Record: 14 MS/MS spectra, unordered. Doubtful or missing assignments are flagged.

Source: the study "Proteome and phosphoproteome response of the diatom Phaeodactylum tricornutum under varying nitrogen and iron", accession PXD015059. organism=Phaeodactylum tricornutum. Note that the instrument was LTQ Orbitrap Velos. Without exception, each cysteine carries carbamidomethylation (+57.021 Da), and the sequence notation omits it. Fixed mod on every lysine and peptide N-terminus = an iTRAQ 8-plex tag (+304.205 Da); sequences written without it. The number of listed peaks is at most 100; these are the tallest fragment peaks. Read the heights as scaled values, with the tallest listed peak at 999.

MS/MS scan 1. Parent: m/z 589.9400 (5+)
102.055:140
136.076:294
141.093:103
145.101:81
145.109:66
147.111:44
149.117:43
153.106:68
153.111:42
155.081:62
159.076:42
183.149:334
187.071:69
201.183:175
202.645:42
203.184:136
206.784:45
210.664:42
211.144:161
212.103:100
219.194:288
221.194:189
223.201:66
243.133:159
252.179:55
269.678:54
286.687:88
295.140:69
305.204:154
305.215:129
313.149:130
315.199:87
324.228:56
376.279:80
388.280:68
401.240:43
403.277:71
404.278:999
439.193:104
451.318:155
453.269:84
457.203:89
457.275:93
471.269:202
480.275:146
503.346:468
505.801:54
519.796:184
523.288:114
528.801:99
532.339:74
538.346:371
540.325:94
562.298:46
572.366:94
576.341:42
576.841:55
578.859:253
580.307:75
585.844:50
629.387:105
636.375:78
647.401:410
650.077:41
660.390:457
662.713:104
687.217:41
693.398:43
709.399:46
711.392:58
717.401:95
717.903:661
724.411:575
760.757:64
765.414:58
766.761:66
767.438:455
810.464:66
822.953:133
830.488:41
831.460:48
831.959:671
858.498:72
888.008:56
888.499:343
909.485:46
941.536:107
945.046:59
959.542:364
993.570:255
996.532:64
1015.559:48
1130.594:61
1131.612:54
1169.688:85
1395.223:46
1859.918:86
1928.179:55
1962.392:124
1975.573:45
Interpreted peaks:
y_1 +K 451.318
y_2 +S 538.346
y_2(2+) 269.678
y_4 +GE 724.411
y_5(2+) +K 578.859
y_6(2+) +Y 660.390
y_7(2+) +D 717.903
y_8(2+) +V 767.438
y_9(2+) +E 831.959
y_10(2+) +I 888.499
y_11(2+) +I 945.046
y_12(2+) +P 993.570
y_12(3+) 662.713
y_16(3+) 766.761
b_1 +V 404.278
b_2 +V 503.346
b_4 +SG 647.401
b_7 +PGG 858.498
b_8 +T 959.542
b_10 +PI 1169.688
y_9-18(2+) 822.953
b_3-18 572.366
b_4-18 629.387
b_8-18 941.536
GP internal 155.081
GT internal 159.076
PI-28 internal 183.149
GE internal 187.071
PI internal 211.144
GPG internal 212.103
IE internal 243.133
PGGT internal 313.149
PII internal 324.228
PIIE internal 453.269
PGGTPI internal 523.288
DYK internal 711.392
VDYK internal 810.464
immonium E 102.055
immonium Y 136.076
tag ion 305.215
Best hit: VVSGPGGTPIIEVDYKGESK isolated at M+1
Posterior probability: 99%
PTMs: only the fixed ones | Intensity explained: 66% | Measured neutral mass: 2944.664 Da (M+1 peak)

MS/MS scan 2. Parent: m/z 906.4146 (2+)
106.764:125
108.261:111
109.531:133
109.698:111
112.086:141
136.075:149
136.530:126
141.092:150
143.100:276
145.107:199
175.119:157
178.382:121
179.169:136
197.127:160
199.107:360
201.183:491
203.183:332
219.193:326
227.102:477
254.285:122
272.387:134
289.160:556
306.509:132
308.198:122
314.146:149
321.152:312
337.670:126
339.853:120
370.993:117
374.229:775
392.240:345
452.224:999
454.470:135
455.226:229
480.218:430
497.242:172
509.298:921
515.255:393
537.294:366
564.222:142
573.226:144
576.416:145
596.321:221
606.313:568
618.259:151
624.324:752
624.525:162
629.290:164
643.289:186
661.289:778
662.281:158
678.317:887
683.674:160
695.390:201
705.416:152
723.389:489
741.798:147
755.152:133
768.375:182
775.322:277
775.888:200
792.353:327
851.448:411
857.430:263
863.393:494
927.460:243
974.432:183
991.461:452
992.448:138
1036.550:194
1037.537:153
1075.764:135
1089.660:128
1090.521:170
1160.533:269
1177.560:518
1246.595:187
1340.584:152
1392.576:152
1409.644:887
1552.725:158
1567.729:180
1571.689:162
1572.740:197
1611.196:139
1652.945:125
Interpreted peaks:
y_4 452.224
y_6 +PE 678.317
y_7 +N 792.353
y_8 +A 863.393
y_9 +Q 991.461
y_10 +V 1090.521
y_11 +S 1177.560
y_12 +Y 1340.584
y_2-17 321.152
y_5-17 564.222
y_6-17 661.289
y_7-17 775.322
y_9-17 974.432
y_11-17 1160.533
y_12-17(2+) 662.281
b_2-98 537.294
b_3-98 624.324
b_4-98 723.389
b_5-98 851.448
b_7-98 1036.550
prec-98(2+) 857.430
QAN internal 314.146
PEGGR internal 497.242
immonium R-17 112.086
immonium Y 136.075
b_7-98+i 1037.537
Best hit: S(ph)YSVQANPEGGRY
Posterior probability: 95%
PTMs: phosphorylation on S1 | Intensity explained: 40% | Measured neutral mass: 1810.815 Da

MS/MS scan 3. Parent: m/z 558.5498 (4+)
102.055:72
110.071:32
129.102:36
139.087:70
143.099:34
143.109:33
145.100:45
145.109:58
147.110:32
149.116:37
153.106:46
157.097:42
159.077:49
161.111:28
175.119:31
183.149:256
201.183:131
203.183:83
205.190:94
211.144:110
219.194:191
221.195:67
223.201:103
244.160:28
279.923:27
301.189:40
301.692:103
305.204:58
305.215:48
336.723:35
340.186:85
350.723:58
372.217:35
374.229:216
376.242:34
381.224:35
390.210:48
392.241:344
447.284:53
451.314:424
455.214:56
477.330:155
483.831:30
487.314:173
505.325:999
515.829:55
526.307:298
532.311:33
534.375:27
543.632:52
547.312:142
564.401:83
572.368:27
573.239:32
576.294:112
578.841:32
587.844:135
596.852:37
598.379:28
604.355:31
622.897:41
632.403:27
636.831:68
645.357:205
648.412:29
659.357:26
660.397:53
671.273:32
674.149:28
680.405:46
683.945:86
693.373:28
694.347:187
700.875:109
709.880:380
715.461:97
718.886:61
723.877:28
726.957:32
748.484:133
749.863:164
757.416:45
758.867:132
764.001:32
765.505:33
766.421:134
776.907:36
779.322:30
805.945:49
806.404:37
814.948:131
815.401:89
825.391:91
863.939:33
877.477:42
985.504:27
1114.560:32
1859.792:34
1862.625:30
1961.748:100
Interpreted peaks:
y_1 +K 451.314
y_2 +L 564.401
y_4 +PS 748.484
y_8(2+) 636.831
y_9(2+) +D 694.347
y_10(2+) +E 758.867
y_11(2+) +L 815.401
y_12(2+) +P 863.939
y_12(3+) 576.294
b_1 +S 392.241
b_2 +L 505.325
b_4 +PL 715.461
y_8-98(2+) 587.844
y_9-98(2+) 645.357
y_10-98(2+) 709.880
y_10-18(2+) 749.863
y_11-98(2+) 766.421
y_11-18(2+) 806.404
y_12-98(2+) 814.948
b_2-18 487.314
b_10-98(2+) 693.373
b_12-18(2+) 825.391
a_2 477.330
LP-28 internal 183.149
LP internal 211.144
PLE internal 340.186
PLED internal 455.214
immonium E 102.055
tag ion 305.215
Best hit: SLPLEDS(ph)NRSPSLK
Posterior probability: 75%
Other contenders: SLPLEDSNRS(ph)PSLK, probability 25%
These differ only in where the modification sits.
Measured neutral mass: 2230.170 Da

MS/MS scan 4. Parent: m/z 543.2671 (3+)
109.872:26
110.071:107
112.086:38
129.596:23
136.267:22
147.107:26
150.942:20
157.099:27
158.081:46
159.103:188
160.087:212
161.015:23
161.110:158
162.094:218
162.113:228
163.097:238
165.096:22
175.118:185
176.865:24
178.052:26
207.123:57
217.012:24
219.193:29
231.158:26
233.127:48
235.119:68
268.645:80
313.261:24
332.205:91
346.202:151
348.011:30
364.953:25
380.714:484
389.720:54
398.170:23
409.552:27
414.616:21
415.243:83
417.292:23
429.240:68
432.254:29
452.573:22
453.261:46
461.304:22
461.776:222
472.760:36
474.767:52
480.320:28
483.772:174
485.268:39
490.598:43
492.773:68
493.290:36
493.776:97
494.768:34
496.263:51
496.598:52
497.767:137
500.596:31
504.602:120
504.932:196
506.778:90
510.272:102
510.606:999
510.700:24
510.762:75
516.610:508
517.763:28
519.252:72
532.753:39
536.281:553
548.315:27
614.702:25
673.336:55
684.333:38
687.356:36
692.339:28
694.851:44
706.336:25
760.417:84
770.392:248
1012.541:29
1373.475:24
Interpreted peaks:
y_1 +R 175.118
y_4 +PYT 536.281
y_4(2+) 268.645
y_5 +H 673.336
y_6 +P 770.392
b_1 +R 461.304
b_1(2+) 231.158
b_3(2+) +TE 346.202
y_4-17 519.252
b_4-98 760.417
b_4-98(2+) 380.714
b_5-98(2+) 429.240
b_6-98(2+) 497.767
prec-98(3+) 510.606
PH-28 internal 207.123
PH internal 235.119
immonium H 110.071
immonium R-17 112.086
Best hit: RTES(ph)PHPYTR
Posterior probability: 98%
PTMs: phosphorylation on S4 | Intensity explained: 43% | Measured neutral mass: 1626.779 Da

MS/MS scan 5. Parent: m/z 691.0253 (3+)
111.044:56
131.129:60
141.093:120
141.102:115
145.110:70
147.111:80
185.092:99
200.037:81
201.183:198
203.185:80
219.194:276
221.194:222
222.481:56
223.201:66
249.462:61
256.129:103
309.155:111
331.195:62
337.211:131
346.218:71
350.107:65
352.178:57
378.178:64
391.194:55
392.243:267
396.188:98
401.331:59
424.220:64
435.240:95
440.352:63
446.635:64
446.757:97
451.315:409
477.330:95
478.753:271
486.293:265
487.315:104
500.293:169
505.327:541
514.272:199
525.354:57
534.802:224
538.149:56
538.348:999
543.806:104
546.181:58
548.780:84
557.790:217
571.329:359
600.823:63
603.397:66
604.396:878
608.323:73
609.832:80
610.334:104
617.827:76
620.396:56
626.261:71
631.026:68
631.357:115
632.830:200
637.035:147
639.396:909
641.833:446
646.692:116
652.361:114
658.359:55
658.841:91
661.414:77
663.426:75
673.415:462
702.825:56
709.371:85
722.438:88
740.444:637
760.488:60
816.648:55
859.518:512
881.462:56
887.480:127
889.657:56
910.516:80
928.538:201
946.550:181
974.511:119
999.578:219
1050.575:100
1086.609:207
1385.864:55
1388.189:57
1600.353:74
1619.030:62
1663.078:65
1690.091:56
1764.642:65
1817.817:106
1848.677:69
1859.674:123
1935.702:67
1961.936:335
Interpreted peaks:
y_1 +K 451.315
y_2 +S 538.348
y_3 +T 639.396
y_4 +T 740.444
y_5 +M(ox) 887.480
b_1 +S 392.243
b_2 +I 505.327
b_3 +V 604.396
b_6 +SPA 859.518
b_7 +S 946.550
y_4-18 722.438
y_5-18(2+) 435.240
y_6-98(2+) 478.753
y_7-98(2+) 514.272
y_8-98(2+) 557.790
y_10-98(2+) 641.833
b_2-18 487.315
b_4-18 673.415
b_7-18 928.538
b_8-18 999.578
b_9-98 1086.609
a_2 477.330
prec-98(3+) 658.359
SP internal 185.092
SPA internal 256.129
Best hit: SIVSPASAS(ph)M(ox)TTSK
Posterior probability: 75%
Other contenders: SIVSPAS(ph)ASM(ox)TTSK, probability 15%; SIVS(ph)PASASM(ox)TTSK, probability 5%
These differ only in where the modification sits.
Measured neutral mass: 2070.054 Da

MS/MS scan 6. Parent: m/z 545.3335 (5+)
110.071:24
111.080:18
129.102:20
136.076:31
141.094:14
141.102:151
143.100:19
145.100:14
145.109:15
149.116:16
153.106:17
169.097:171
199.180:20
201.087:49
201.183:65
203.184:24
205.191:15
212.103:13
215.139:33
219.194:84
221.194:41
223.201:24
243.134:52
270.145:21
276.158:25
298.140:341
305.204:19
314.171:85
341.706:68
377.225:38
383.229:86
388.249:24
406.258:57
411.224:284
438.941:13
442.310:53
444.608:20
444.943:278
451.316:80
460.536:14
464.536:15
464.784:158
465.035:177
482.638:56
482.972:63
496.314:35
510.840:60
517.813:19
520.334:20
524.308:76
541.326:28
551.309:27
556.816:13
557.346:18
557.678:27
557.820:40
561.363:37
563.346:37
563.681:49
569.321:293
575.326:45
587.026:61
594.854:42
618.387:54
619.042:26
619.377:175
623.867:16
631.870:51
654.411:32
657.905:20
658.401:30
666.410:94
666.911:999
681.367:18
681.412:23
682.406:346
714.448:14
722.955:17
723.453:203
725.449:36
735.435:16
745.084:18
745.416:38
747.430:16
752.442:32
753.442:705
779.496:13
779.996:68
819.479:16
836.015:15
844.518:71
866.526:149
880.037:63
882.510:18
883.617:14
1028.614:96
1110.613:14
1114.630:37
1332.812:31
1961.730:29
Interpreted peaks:
y_1 +K 451.316
y_2 +K 883.617
y_2(2+) 442.310
y_3(2+) +H 510.840
y_4(2+) +T 561.363
y_5(2+) +N 618.387
y_6 +P 1332.812
y_6(2+) 666.911
y_6(3+) 444.943
y_7(2+) +I 723.453
y_7(3+) 482.638
y_8(2+) +I 779.996
y_8(3+) 520.334
y_9(2+) +E 844.518
y_9(3+) 563.346
y_10(2+) +A 880.037
y_10(3+) 587.026
y_11(3+) +P 619.377
b_1 +T 406.258
b_2 +Y 569.321
b_3 +L 682.406
b_4 +A 753.442
b_5 +L 866.526
y_6-18(2+) 657.905
y_6-17(2+) 658.401
y_7-18(2+) 714.448
b_2-18 551.309
b_4-18 735.435
a_2 541.326
a_3 654.411
a_4 725.449
PA-28 internal 141.102
PA internal 169.097
AE internal 201.087
PN internal 212.103
EI-28 internal 215.139
EI internal 243.134
PAE internal 298.140
AEI internal 314.171
LPAE internal 411.224
PAEII internal 524.308
PNTHK internal 882.510
immonium H 110.071
immonium Y 136.076
y_7(3+)+i 482.972
y_9(3+)+i 563.681
Best hit: TYLALPAEIIPNTHKK isolated at M+1
Posterior probability: 99%
PTMs: only the fixed ones | Intensity explained: 75% | Measured neutral mass: 2721.631 Da (M+1 peak)

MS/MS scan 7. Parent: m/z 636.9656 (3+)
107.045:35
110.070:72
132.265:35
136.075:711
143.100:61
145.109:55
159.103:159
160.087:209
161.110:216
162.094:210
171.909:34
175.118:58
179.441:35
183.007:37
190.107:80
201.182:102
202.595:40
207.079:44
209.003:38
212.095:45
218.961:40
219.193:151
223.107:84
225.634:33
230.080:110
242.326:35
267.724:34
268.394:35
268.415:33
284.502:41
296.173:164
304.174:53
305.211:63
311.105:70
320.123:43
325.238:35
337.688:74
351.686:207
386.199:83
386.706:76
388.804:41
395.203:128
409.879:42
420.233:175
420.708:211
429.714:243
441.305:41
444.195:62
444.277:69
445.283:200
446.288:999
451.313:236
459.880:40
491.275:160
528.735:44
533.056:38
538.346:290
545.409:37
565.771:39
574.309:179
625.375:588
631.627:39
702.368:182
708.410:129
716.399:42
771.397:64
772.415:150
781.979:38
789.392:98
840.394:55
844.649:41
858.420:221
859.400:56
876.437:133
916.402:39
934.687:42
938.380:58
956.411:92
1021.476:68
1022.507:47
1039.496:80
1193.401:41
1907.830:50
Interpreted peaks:
y_1 +K 451.313
y_2 +S 538.346
y_3 +S 625.375
y_4 +M(ox) 772.415
y_4(2+) 386.706
y_6 +SY 1022.507
b_1 +D 420.233
b_2 +A 491.275
y_4-64 708.410
b_3-98 574.309
b_4-98 702.368
b_5-98 789.392
b_6-98 876.437
b_6-18 956.411
b_7-98 1039.496
immonium Y 136.075
tag ion 305.211
Best hit: DAT(ph)QSSYM(ox)SSK
Posterior probability: 95%
PTMs: phosphorylation on T3 and oxidation on M8 | Intensity explained: 36% | Measured neutral mass: 1907.875 Da

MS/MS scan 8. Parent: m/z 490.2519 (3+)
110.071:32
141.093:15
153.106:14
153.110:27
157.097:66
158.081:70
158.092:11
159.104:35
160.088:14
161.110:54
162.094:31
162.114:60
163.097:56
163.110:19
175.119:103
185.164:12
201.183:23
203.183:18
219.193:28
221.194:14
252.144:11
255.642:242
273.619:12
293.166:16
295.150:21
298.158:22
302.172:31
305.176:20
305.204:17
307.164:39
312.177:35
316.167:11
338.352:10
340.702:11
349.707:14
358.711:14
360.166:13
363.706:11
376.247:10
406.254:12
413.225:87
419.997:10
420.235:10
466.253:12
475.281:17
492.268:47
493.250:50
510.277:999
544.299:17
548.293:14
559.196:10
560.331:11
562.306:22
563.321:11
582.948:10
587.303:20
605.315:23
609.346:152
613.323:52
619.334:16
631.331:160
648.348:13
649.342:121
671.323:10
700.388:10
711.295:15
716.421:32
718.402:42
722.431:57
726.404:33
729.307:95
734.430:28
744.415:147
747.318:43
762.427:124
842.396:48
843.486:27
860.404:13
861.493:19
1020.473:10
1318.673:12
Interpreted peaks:
y_1 +R 175.119
y_2 +H 312.177
y_3 +T 413.225
y_4 +P 510.277
y_4(2+) 255.642
y_5 +V 609.346
y_5(2+) 305.176
y_6 +L 722.431
b_4 747.318
b_5 +L 860.404
y_1-17 158.092
y_2-17 295.150
y_4-18 492.268
y_4-17 493.250
b_2-98 475.281
b_4-98 649.342
b_4-18 729.307
b_5-98 762.427
b_5-18 842.396
b_6-98 861.493
immonium H 110.071
Best hit: TS(ph)SSLVPTHR
Posterior probability: 80%
Other contenders: TSS(ph)SLVPTHR, probability 15%
These differ only in where the modification sits.
Measured neutral mass: 1467.734 Da

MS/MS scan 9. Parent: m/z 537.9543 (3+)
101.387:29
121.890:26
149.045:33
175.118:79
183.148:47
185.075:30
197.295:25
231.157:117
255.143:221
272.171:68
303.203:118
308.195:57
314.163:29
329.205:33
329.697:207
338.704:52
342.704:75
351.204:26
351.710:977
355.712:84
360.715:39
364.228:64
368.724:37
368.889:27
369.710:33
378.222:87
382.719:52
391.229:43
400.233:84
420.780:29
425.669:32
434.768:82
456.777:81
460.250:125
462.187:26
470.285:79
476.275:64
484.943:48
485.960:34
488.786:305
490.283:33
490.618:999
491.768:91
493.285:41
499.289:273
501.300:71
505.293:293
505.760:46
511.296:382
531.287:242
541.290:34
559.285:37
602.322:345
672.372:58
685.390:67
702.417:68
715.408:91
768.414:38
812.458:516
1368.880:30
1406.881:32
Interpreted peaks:
y_1 +R 175.118
y_2 +P 272.171
y_4 +ST 460.250
y_5 +A 531.287
y_6 +A 602.322
y_7 +L 715.408
y_8 +P 812.458
b_1(2+) +R 231.157
b_7(2+) 541.290
y_2-17 255.143
y_10-98(2+) 491.768
b_3-18(2+) 308.195
b_4-98 702.417
b_4-98(2+) 351.710
b_5-98(2+) 400.233
b_6-98(2+) 456.777
prec-98(3+) 505.293
Best hit: RATS(ph)PLAASTPR
Posterior probability: 75%
Other contenders: RAT(ph)SPLAASTPR, probability 25%
These differ only in where the modification sits.
Measured neutral mass: 1610.841 Da

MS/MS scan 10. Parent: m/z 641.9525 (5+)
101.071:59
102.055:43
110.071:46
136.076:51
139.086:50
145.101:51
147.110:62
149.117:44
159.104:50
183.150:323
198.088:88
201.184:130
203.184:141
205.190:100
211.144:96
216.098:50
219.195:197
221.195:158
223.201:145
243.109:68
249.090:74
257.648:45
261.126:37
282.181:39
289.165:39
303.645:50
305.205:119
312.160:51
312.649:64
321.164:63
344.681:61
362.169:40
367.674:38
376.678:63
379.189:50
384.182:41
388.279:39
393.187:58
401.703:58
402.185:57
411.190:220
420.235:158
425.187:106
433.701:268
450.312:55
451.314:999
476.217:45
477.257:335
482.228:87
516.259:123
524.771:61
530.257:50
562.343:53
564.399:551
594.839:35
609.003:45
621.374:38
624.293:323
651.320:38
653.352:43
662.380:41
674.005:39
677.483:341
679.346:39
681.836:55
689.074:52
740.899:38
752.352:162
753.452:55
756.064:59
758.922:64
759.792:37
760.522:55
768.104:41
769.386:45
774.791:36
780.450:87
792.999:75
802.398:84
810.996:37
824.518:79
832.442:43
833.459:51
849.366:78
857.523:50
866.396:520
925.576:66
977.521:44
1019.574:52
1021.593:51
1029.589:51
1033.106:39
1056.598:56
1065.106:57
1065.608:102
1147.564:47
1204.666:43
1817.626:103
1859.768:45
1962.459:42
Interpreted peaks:
y_1 +K 451.314
y_2 +L 564.399
y_3 +L 677.483
y_4 +M(ox) 824.518
y_5 +T 925.576
y_8(2+) +KLN 792.999
y_9(2+) +E 857.523
y_12(2+) +NTE 1029.589
y_13(2+) +A 1065.106
y_15(3+) +PI 780.450
b_1 +D 420.235
b_2 +G 477.257
b_3 +M(ox) 624.293
b_4 +Q 752.352
b_5 +N 866.396
b_8 +PIA 1147.564
y_4-64 760.522
y_6-18 1021.593
y_13-64(2+) 1033.106
y_13-17(2+) 1056.598
b_5-64 802.398
b_5-17 849.366
PI-28 internal 183.150
NT-18 internal 198.088
PI internal 211.144
NT internal 216.098
QN internal 243.109
TM(ox) internal 249.090
M(ox)L internal 261.126
PIA internal 282.181
TM(ox)L internal 362.169
LNTM(ox) internal 476.217
EK internal 562.343
immonium Q 101.071
immonium E 102.055
y_13(2+)+i 1065.608
Best hit: DGM(ox)QNPIANTEEKLNTM(ox)LLK isolated at M+1
Posterior probability: 98%
PTMs: oxidation on M3 and oxidation on M17 | Intensity explained: 55% | Measured neutral mass: 3204.726 Da (M+1 peak)

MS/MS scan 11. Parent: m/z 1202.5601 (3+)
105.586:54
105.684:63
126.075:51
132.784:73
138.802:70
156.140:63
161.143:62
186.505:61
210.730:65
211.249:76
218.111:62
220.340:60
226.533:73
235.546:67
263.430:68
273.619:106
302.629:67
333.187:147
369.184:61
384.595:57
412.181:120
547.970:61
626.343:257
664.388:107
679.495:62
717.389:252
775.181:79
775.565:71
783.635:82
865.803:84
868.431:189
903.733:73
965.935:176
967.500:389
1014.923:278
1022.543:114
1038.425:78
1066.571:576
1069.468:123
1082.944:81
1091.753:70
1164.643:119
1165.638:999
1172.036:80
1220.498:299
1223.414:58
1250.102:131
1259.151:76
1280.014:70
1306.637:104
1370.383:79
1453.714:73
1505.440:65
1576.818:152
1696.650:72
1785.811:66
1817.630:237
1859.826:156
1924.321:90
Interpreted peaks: -
Best hit: unidentified
Measured neutral mass: 3604.658 Da

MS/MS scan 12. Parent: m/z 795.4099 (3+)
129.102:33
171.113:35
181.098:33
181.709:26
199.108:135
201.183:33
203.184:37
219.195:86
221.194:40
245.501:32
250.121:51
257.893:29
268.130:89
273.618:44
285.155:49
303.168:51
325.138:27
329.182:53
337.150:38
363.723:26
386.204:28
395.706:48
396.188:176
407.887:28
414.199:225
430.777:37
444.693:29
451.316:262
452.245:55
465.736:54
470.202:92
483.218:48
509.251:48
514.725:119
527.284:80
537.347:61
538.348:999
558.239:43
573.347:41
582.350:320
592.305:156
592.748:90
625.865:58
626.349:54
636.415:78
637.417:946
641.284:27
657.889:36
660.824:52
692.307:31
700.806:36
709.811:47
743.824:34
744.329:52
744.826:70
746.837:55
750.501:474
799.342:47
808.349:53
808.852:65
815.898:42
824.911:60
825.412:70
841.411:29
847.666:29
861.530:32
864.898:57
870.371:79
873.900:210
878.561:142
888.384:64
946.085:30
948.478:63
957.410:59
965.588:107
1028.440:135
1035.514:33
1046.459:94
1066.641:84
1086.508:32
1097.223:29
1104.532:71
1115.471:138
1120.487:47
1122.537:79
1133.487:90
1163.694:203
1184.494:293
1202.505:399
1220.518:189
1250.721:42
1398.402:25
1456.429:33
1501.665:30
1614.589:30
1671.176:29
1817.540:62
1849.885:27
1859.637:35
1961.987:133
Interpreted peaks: -
Best hit: not identified
Measured neutral mass: 2383.208 Da

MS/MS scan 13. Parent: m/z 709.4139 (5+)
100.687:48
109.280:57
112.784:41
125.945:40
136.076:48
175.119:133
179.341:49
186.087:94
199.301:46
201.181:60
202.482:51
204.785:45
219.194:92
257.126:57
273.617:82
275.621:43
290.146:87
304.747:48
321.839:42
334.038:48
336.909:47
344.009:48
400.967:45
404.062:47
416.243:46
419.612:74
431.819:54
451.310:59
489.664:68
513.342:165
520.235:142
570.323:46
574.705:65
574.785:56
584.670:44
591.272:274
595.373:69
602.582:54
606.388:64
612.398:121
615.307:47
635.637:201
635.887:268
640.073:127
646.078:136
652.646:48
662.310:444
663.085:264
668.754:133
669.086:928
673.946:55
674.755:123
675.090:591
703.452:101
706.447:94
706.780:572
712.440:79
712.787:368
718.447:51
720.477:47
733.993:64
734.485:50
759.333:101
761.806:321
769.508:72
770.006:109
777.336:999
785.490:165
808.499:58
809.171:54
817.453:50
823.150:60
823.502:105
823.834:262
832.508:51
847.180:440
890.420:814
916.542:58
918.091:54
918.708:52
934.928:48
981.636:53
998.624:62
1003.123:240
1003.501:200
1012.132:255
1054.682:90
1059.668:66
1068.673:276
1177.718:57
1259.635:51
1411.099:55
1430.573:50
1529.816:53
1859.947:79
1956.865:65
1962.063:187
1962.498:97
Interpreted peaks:
y_1 +R 175.119
y_2 +D 290.146
y_4 +TE 520.235
y_5 +A 591.272
y_6 +A 662.310
y_7 +D 777.336
y_8 +I 890.420
y_9 +L 1003.501
y_12 +ANA 1259.635
b_3(3+) +SKK 419.612
b_5(2+) +PI 733.993
b_5(3+) 489.664
b_6(2+) +A 769.508
b_6(3+) 513.342
b_8(3+) +PS 574.705
b_9(2+) +L 918.091
b_9(3+) 612.398
b_10(3+) +T 646.078
b_11(2+) +S 1012.132
b_11(3+) 675.090
b_12(2+) +I 1068.673
b_12(3+) 712.787
b_13(3+) +F 761.806
b_14(2+) +A 1177.718
b_14(3+) 785.490
b_15(3+) +N 823.502
b_16(3+) +A 847.180
y_7-18 759.333
b_11-18(2+) 1003.123
b_12-18(2+) 1059.668
AN internal 186.087
ANA internal 257.126
b_5(2+)+i 734.485
b_6(2+)+i 770.006
b_15(3+)+i 823.834
Best hit: SKKPIAPSLTSIFANALIDAATEDR isolated at M+1
Posterior probability: 98%
PTMs: only the fixed ones | Intensity explained: 56% | Measured neutral mass: 3542.033 Da (M+1 peak)

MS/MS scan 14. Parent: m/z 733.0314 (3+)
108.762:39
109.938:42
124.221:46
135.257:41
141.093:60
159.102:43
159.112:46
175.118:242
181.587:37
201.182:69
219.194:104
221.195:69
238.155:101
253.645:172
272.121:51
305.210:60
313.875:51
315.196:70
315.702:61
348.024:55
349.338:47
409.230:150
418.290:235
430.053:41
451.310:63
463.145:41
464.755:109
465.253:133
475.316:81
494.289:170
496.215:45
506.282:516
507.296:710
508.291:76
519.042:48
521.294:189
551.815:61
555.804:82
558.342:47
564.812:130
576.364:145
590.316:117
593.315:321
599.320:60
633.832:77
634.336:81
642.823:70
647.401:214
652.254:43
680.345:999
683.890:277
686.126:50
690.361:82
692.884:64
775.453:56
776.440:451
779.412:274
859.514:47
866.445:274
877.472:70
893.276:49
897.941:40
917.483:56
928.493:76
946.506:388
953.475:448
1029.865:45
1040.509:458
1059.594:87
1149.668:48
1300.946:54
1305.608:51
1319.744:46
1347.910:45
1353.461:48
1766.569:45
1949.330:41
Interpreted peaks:
y_1 +R 175.118
y_3 +PH 409.230
y_4 +P 506.282
y_4(2+) 253.645
y_5 +S 593.315
y_6 +S 680.345
y_7 +V 779.412
y_8 +S 866.445
y_9 +S 953.475
y_10 +S 1040.509
b_1 +L 418.290
b_2 +G 475.316
b_3 +T 576.364
b_4 +A 647.401
b_5 +E 776.440
b_7-98 946.506
b_8-98 1059.594
SSP internal 272.121
tag ion 305.210
Best hit: LGTAETS(ph)LSSSVSSPPHR
Posterior probability: 90%
Other contenders: LGTAET(ph)SLSSSVSSPPHR, probability 10%
These differ only in where the modification sits.
PTMs: phosphorylation on S7 | Intensity explained: 54% | Measured neutral mass: 2196.072 Da